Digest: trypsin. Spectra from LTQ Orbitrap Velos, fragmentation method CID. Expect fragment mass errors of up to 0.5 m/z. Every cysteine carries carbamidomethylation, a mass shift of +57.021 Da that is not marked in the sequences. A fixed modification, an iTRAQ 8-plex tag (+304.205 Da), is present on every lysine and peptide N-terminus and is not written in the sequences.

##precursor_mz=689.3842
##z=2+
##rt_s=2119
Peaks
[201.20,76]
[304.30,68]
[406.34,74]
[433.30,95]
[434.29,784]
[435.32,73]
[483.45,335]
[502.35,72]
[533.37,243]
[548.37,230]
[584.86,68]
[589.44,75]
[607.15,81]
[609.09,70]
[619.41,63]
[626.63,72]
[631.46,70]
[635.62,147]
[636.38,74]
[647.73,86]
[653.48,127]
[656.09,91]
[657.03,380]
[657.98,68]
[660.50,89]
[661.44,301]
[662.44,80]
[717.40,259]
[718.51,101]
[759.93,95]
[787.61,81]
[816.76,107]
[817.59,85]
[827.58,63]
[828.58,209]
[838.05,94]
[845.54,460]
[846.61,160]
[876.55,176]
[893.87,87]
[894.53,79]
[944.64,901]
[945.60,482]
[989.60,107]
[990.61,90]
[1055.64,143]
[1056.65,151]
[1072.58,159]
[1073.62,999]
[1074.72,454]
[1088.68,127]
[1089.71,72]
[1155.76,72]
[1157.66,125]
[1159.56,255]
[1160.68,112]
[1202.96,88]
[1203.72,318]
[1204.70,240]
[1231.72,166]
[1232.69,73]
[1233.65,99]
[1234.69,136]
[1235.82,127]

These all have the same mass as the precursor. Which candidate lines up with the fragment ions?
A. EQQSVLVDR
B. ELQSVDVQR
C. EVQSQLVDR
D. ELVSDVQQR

Answer: C (EVQSQLVDR). How many b and y ions match? 8 for A, 3 for B, 11 for C and 3 for D.

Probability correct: 0.99
Fragment ions:
* 406.34 = a1+
* 434.29 = b1+
* 435.32 = b1+ iso1
* 502.35 = y4+
* 533.37 = b2+
* 661.44 = b3+
* 662.44 = b3+ iso1
* 717.40 = y6+
* 718.51 = y6+ iso1
* 827.58 = y7-H2O+
* 845.54 = y7+
* 846.61 = y7+ iso1
* 876.55 = b5+
* 944.64 = y8+
* 945.60 = y8+ iso1
* 989.60 = b6+
* 1088.68 = b7+
* 1089.71 = b7+ iso1
* 1203.72 = b8+
* 1204.70 = b8+ iso1